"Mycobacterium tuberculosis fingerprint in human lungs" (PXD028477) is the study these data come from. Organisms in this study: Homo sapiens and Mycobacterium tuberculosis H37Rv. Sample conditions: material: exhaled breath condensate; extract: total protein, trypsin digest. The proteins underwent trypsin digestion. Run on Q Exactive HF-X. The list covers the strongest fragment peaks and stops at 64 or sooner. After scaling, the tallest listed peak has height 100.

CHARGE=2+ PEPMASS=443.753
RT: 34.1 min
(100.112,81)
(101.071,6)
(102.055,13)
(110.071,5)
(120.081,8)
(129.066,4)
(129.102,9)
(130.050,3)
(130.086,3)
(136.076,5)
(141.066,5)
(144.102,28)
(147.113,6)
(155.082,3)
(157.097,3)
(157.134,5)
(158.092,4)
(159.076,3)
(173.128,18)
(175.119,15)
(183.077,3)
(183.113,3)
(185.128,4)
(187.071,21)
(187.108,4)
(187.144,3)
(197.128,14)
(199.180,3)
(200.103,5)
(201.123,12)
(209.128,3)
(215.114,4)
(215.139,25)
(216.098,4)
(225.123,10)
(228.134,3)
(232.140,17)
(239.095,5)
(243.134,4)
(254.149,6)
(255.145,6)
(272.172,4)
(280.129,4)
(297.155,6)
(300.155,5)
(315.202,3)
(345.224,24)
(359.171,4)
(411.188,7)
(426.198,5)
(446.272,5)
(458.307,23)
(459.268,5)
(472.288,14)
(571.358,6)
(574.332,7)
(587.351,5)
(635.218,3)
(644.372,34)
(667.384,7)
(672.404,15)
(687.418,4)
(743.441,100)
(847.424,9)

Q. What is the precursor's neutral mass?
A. Mass (neutral) 885.491 Da, computed as (m/z − 1.00728) × 2.

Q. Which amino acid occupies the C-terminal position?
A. R (arginine).

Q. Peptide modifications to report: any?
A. No reportable modification.

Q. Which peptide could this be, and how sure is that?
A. ELGEIIGR - 99%

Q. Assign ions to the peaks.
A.
a1	102.055
y1-NH3	158.092
y1	175.119
y2-NH3	215.114
a2	215.139
b2-H2O	225.123
y2	232.140
b2	243.134
b3	300.155
y3	345.224
b4-H2O	411.188
y4	458.307
y5	587.351
y6	644.372

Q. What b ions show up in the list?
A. b2 and b3.

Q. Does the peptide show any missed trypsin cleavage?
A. There are none.

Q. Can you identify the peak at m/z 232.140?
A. Ion: y2. m/z: 232.140. Corresponds to the last 2 residues (GR), charge 1+.